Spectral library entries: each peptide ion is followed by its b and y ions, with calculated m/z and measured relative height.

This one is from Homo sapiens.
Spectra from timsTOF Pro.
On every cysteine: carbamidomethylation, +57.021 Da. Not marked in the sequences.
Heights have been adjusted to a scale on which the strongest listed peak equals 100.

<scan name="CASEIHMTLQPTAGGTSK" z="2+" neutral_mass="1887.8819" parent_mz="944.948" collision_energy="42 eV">
<mz>234.145 449.235 698.293 718.373 829.333 846.432 959.516 1060.563 1171.523</mz>
<intensity>100 65 40 32 29 47 34 65 16</intensity>
<assignment>"y2" "y5" "b6" "y8" "b7" "y9" "y10" "y11" "b10"</assignment>
</scan>

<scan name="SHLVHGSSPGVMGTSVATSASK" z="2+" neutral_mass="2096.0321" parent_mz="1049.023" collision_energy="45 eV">
<mz>225.098 234.145 338.182 392.214 437.251 493.262 564.299 574.310 631.331 663.367 718.363 750.399 805.395 851.447 908.468 959.469 1039.509 1058.538 1189.578 1292.651 1347.647 1466.716 1523.737 1604.785</mz>
<intensity>56 44 25 19 100 25 19 39 36 53 7 31 13 9 45 14 15 17 24 21 25 46 15 7</intensity>
<assignment>"b2" "y2" "b3" "y4" "b4" "y5" "y6" "b5" "b6" "y7" "b7" "y8" "b8" "y9" "y10" "b10" "y11" "b11" "b12" "y14" "b14" "y16" "y17" "b17"</assignment>
</scan>

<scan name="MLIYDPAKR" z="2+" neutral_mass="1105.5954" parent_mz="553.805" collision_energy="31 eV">
<mz>245.132 358.216 471.304 521.279 586.331 636.306 749.394 862.478</mz>
<intensity>41 56 6 62 12 37 100 82</intensity>
<assignment>"b2" "b3" "y4" "b4" "y5" "b5" "y6" "y7"</assignment>
</scan>

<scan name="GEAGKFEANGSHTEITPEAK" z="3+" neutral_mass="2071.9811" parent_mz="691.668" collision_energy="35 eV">
<mz>218.150 443.225 444.245 513.267 545.293 590.293 642.315 658.377 677.833 708.313 719.336 742.355 764.855 790.373 815.379 815.889 879.936 888.467 928.427 1048.469 1112.558 1283.623</mz>
<intensity>84 27 56 39 100 34 52 11 31 50 66 40 12 39 64 84 39 44 30 11 25 44</intensity>
<assignment>"y2" "b5" "y4" "y9^2" "y5" "b6" "y12^2" "y6" "y13^2" "b14^2" "b7" "y14^2" "b15^2" "b8" "b16^2" "y15^2" "y16^2" "y8" "b18^2" "b11" "y10" "y12"</assignment>
</scan>

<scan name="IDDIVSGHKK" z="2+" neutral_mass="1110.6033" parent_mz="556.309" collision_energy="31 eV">
<mz>229.118 275.208 344.145 412.267 457.229 469.288 556.298 556.320 643.330 655.389 768.473 883.500 965.505 998.527</mz>
<intensity>18 8 89 25 22 29 27 100 9 89 29 5 10 23</intensity>
<assignment>"b2" "y2" "b3" "y3" "b4" "y4" "b5" "y5" "b6" "y6" "y7" "y8" "b9" "y9"</assignment>
</scan>

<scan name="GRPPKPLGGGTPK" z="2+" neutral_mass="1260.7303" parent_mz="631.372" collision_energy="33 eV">
<mz>244.166 459.256 516.278 536.330 633.383 726.414 746.467 803.489 860.510 917.532 951.562 1018.579 1048.615</mz>
<intensity>100 21 27 46 16 16 7 7 18 33 40 7 33</intensity>
<assignment>"y2" "y5" "y6" "b5" "b6" "y8" "b7" "b8" "b9" "b10" "y10" "b11" "y11"</assignment>
</scan>

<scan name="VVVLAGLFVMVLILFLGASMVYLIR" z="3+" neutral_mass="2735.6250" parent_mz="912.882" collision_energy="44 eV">
<mz>298.213 401.287 411.297 482.334 539.355 564.350 652.439 663.419 794.459 799.508 881.491 898.576 952.528 1009.550 1029.617 1122.634 1128.685 1269.702 1354.853</mz>
<intensity>56 74 59 17 89 86 33 14 20 14 77 64 47 100 17 64 87 80 43</intensity>
<assignment>"b3" "y3" "b4" "b5" "b6" "y4" "b7" "y5" "y6" "b8" "y7" "b9" "y8" "y9" "b10" "y10" "b11" "y11" "b13"</assignment>
</scan>

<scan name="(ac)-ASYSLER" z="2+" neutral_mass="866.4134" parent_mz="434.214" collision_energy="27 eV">
<mz>304.162 417.246 451.182 564.266 667.341 693.309</mz>
<intensity>92 100 42 31 36 6</intensity>
<assignment>"y2" "y3" "b4" "b5" "y5" "b6"</assignment>
</scan>